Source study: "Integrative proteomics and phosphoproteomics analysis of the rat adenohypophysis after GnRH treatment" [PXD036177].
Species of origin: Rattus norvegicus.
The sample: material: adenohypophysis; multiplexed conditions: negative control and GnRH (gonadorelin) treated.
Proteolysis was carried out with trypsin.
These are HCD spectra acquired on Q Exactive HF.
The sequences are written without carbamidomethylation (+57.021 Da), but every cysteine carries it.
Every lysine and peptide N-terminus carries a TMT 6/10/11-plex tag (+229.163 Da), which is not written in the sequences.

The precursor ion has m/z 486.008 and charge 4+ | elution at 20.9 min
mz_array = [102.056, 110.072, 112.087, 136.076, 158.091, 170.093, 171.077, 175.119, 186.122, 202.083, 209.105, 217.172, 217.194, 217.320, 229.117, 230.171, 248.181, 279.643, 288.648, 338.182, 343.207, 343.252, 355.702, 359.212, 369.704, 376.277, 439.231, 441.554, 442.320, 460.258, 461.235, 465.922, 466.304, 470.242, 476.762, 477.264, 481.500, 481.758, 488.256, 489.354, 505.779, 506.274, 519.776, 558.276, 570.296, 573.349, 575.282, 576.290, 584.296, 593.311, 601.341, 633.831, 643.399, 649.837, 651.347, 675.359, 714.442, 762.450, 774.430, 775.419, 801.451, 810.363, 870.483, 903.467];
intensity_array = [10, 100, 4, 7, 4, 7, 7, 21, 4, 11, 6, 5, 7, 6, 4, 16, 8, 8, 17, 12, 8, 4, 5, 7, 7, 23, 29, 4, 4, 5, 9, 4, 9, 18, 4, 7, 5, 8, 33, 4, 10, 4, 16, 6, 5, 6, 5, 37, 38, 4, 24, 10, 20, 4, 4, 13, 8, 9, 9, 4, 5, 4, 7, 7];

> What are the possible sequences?
EEIHSNVEVVHTYR - firm, 99%

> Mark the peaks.
175.119 is y1 | 338.182 is y2 | 439.231 is y3 | 576.290 is y4 | 288.648 is y4^2+ | 675.359 is y5 | 774.430 is y6 | 903.467 is y7 | 359.212 is b1 | 488.256 is b2 | 601.341 is b3 | 369.704 is b4^2+ | 470.242 is b6^2+ | 519.776 is b7^2+ | 584.296 is b8^2+ | 633.831 is b9^2+ | 158.091 is y1-NH3 | 558.276 is y4-H2O | 279.643 is y4-H2O^2+ | 593.311 is y10-H2O^2+ | 461.235 is b6-H2O^2+ | 460.258 is a2 | 573.349 is a3 | 481.500 is prec-H2O^4+ | 202.083 is internal SN | 229.117 is internal VE | 102.056 is Imm-E | 110.072 is Imm-H | 112.087 is Imm-R-NH3 | 136.076 is Imm-Y | 230.171 is whole tag